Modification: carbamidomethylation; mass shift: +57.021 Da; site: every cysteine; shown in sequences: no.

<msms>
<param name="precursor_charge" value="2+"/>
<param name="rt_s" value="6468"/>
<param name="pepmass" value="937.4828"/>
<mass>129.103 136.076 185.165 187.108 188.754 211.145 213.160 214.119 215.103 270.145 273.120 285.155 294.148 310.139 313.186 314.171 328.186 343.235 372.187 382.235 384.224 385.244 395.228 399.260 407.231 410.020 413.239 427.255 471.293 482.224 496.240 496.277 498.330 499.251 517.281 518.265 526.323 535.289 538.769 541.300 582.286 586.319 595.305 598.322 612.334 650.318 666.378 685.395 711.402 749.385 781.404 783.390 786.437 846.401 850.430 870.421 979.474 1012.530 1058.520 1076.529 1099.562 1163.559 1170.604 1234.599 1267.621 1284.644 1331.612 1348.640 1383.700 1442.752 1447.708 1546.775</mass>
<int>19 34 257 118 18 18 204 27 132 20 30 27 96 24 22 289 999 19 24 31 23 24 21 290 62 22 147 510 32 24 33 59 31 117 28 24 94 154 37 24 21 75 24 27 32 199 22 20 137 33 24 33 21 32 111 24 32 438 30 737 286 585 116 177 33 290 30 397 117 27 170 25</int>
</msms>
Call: IVDVVNASPETVDQLM[Oxidation]K
Confidence: high, 99%
Elemental formula: C80H136N20O29S
Backbone bonds with an ion: 14 of 16
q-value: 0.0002
From protein: Small ribosomal subunit protein uS10 (rpsJ, B9L6N4)
Position in protein: 71-87
Measured neutral mass: 1872.951 Da
Identified fragments: [(294.148, "y2"), (407.231, "y3"), (535.289, "y4"), (650.318, "y5"), (749.385, "y6"), (850.430, "y7"), (979.474, "y8"), (1076.529, "y9"), (538.769, "y9^2+"), (1163.559, "y10"), (582.286, "y10^2+"), (1234.599, "y11"), (1348.640, "y12"), (1447.708, "y13"), (1546.775, "y14"), (213.160, "b2"), (328.186, "b3"), (427.255, "b4"), (526.323, "b5"), (711.402, "b7"), (129.103, "y1-H2O"), (343.235, "y3-CH4SO"), (471.293, "y4-CH4SO"), (517.281, "y4-H2O"), (518.265, "y4-NH3"), (586.319, "y5-CH4SO"), (786.437, "y7-CH4SO"), (1012.530, "y9-CH4SO"), (1058.520, "y9-H2O"), (1099.562, "y10-CH4SO"), (1170.604, "y11-CH4SO"), (1284.644, "y12-CH4SO"), (1331.612, "y12-NH3"), (781.404, "b8-NH3"), (185.165, "a2"), (399.260, "a4"), (498.330, "a5"), (187.108, "int VD-CO"), (214.119, "int VN"), (215.103, "int VD"), (273.120, "int NAS"), (285.155, "int VNA"), (313.186, "int VVN"), (314.171, "int VDV"), (372.187, "int VNAS"), (384.224, "int VVNA"), (413.239, "int VDVV")]

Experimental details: The material is from Nautilia sp. PV-1. Digest: trypsin. These spectra were measured on Q Exactive HF.